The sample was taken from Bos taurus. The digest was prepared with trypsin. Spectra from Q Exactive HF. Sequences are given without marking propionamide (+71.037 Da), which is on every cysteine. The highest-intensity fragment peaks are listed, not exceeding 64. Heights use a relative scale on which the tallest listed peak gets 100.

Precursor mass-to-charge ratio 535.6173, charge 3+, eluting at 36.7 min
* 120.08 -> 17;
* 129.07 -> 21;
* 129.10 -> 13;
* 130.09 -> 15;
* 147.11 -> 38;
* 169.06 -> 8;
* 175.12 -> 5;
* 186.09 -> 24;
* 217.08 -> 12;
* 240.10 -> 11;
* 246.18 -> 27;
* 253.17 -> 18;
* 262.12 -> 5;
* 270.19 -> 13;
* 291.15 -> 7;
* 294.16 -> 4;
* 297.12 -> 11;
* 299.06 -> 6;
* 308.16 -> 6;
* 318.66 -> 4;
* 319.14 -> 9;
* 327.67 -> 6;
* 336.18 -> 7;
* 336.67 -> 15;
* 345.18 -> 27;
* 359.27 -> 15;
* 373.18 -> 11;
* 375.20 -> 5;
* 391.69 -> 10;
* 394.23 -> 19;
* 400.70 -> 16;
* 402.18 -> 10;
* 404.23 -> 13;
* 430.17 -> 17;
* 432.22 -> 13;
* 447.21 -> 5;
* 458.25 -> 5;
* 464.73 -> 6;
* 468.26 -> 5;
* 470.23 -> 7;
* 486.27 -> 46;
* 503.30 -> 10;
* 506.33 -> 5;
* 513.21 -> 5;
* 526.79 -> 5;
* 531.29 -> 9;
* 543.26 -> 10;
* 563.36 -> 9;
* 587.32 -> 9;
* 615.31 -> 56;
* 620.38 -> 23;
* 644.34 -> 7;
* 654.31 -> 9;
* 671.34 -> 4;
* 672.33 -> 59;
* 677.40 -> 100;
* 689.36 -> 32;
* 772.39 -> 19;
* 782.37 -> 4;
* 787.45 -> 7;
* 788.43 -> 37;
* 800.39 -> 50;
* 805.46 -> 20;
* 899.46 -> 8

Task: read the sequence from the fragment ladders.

Precursor m/z = 535.6173, charge = 3+, neutral mass = 1603.830 Da.

From a start of water plus a proton (19.018), the y ions read from the C-terminal end:
y1 147.11: +128.09 = K
y2 246.18: +99.07 = V
y3 359.27: +113.09 = L/I
y4 506.33: +147.06 = F
y5 563.36: +57.03 = G
y6 620.38: +57.02 = G
y7 677.40: +57.02 = G
y8 805.46: +128.06 = Q
Mass difference, last y ion to MH+: 799.38 = an unread stretch

b ladder from the N-terminus, baseline proton = 1.007:
b2 270.19: +269.18 = a gap that could be L/I + R
b4 486.27: +216.08 = a gap that could be D + T, or E + S
b5 615.31: +129.04 = E
b6 672.33: +57.02 = G
b7 800.39: +128.06 = Q

Result: [gap 269.18][gap 216.08]EGQQGGGFLVK, incomplete where a mass is shown. L is written for L/I.

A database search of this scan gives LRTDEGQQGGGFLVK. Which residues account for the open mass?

269.18: LR, 269.185 by calculation
216.08: TD, 216.075 by calculation
Its calculated mass is 1603.832 Da, and the precursor gives 1603.830.

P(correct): 99%
Ions assigned: 120.08 imm(F) | 129.10 y(1)-H2O | 130.09 y(1)-NH3 | 147.11 y(1) | 186.09 internal GQ | 217.08 internal TD | 246.18 y(2) | 253.17 b(2)-NH3 | 262.12 internal GGF | 270.19 b(2) | 308.16 b(5)++ | 319.14 internal GGGF | 327.67 b(6)-H2O++ | 336.67 b(6)++ | 359.27 y(3) | 373.18 internal RTD | 375.20 internal GGFL | 391.69 b(7)-H2O++ | 400.70 b(7)++ | 464.73 b(8)++ | 468.26 b(4)-H2O | 486.27 b(4) | 506.33 y(4) | 563.36 y(5) | 587.32 a(5) | 615.31 b(5) | 620.38 y(6) | 644.34 a(6) | 654.31 b(6)-H2O | 672.33 b(6) | 677.40 y(7) | 772.39 a(7) | 788.43 y(8)-NH3 | 800.39 b(7) | 805.46 y(8)